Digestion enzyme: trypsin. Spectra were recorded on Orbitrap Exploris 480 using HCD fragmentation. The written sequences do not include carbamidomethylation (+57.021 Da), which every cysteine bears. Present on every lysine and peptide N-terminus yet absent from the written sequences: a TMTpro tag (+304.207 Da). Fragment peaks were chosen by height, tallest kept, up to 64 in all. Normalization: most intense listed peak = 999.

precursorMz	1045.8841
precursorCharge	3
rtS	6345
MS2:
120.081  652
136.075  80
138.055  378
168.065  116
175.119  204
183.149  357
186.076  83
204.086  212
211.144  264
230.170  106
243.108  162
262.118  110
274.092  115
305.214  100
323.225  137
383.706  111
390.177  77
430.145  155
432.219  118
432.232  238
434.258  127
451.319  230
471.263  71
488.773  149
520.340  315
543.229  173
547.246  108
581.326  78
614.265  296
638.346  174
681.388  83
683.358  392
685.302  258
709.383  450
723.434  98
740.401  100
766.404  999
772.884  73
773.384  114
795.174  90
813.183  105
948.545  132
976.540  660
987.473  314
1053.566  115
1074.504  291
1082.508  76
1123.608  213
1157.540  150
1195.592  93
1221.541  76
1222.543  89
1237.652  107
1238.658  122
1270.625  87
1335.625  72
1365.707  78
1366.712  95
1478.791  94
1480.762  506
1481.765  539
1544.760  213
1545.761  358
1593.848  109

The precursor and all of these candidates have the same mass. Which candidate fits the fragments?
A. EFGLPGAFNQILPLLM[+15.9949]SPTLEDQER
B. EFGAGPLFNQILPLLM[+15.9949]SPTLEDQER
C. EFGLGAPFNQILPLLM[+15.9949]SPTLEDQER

B = EFGAGPLFNQILPLLM[+15.9949]SPTLEDQER. Matched b and y ions stand at 16 for A, 18 for B and 16 for C.

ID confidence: 0.99
Assignments: y1 at 175.12, y3 at 432.22, y4 at 547.25, y8 at 987.47, y9 at 1074.50, y10 at 1221.54, y13 at 1544.76, y13++ at 772.88, b1 at 434.26, b2 at 581.33, b3 at 638.35, b4 at 709.38, b5 at 766.40, b7 at 976.54, b8 at 1123.61, b9 at 1237.65, b10 at 1365.71, b11 at 1478.79, y10-CH4SO at 1157.54, y11-CH4SO at 1270.63, y13-CH4SO at 1480.76, y14-CH4SO at 1593.85, a4 at 681.39, a7 at 948.55, internal-FNQ at 390.18, internal-PLLM[+15.9949] at 471.26, imm(F) at 120.08, whole tag at 305.21, y13++ iso1 at 773.38, y10 iso1 at 1222.54, b9 iso1 at 1238.66, b10 iso1 at 1366.71, y13-CH4SO iso1 at 1481.77, y13 iso1 at 1545.76